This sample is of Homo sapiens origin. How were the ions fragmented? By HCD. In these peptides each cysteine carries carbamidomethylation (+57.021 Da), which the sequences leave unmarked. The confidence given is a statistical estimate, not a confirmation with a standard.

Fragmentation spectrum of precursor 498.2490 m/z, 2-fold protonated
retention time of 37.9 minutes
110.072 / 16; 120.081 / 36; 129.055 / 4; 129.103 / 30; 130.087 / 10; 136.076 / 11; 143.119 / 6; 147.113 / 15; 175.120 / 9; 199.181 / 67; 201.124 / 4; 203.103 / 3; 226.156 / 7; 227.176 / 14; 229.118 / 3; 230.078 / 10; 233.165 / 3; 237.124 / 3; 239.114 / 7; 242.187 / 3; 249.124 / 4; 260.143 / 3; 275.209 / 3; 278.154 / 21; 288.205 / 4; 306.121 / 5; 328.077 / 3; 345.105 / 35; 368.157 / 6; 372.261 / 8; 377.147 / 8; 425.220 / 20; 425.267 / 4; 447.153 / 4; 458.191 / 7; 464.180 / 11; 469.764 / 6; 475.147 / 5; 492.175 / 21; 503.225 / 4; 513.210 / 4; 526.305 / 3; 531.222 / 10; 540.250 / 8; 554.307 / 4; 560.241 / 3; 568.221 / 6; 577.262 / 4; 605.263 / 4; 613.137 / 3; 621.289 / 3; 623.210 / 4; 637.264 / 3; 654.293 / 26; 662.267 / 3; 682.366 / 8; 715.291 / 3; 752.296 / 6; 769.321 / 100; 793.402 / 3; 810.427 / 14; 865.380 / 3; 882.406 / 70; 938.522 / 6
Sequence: ILDNDFMK (99%)
Modifications: none
Molecular formula: C44H70N10O14S
Theoretical neutral mass: 994.4794 Da
Matched intensity: 70%
Bond coverage: 7 of 7
Precursor neutral mass: 994.483 Da
Residues the ladder does not order: none
Matched peaks: 769.32 [y6]; 882.41 [y7]; 199.18 [a2]; 120.08 [immonium F]; 345.11 [int DND]; 129.10 [y1-18]; 654.29 [y5]; 278.15 [y2]; 492.18 [int DNDF]; 425.22 [y3]; 147.11 [y1]; 227.18 [b2]; 130.09 [y1-17]; 230.08 [int DN]; 377.15 [int NDF]; 540.25 [y4]; 458.19 [int LDND]; 752.30 [y6-17]; 201.12 [int LD-28]; 637.26 [y5-17]; 229.12 [int LD]; 260.14 [y2-18]; 865.38 [y7-17]